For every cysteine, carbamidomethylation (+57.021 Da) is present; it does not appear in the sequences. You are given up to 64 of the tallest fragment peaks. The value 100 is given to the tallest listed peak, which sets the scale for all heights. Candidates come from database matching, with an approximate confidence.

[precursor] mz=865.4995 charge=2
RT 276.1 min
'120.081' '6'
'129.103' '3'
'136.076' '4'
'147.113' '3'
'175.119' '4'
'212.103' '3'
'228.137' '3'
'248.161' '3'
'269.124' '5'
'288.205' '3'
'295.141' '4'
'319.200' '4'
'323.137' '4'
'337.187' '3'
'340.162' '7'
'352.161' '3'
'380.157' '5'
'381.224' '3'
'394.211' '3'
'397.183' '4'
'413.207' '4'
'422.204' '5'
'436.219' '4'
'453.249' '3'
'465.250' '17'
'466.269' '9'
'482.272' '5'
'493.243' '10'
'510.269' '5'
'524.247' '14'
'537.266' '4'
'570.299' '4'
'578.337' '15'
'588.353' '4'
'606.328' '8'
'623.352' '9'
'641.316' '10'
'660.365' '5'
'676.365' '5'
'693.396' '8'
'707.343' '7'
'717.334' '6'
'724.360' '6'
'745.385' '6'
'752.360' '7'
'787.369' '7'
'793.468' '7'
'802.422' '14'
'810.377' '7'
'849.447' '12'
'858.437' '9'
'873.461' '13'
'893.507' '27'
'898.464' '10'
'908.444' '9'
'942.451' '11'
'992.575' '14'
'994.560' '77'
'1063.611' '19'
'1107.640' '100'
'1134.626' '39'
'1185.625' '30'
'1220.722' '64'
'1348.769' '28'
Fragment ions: 147.113 = y1 +K; 248.161 = y2 +T; 319.200 = y3 +A; 466.269 = y4 +F; 693.396 = y6 +NL; 893.507 = y8 +SL; 994.560 = y9 +T; 1107.640 = y10 +L; 1220.722 = y11 +I; 1348.769 = y13 +GA; 510.269 = b6; 623.352 = b7 +I; 129.103 = y1-18; 676.365 = y6-17; 422.204 = b5-17; 493.243 = b6-17; 606.328 = b7-17; 1134.626 = b12-17; 482.272 = a6; 212.103 = int. PN; 228.137 = int. LN; 269.124 = int. GPN; 340.162 = int. PNGA; 453.249 = int. PNGAI; 120.081 = imm F
Match: LGPNGAILTSLNLFATK
ID confidence: 99%
Alternative assignments: none
Mods: none
Chemical formula: C79H132N20O23
Calculated monoisotopic mass: 1728.9774 Da
Intensity explained: 58%
Neutral mass: 1728.984 Da
Order not fixed by the main ion series: L1-N4, G5-A6, S10-L11, N12-L13

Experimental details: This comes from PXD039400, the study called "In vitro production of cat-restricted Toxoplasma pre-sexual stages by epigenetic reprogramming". Species listed for the study: Homo sapiens and Toxoplasma gondii RH. The digestion used trypsin. The instrument in this experiment was Q Exactive HF.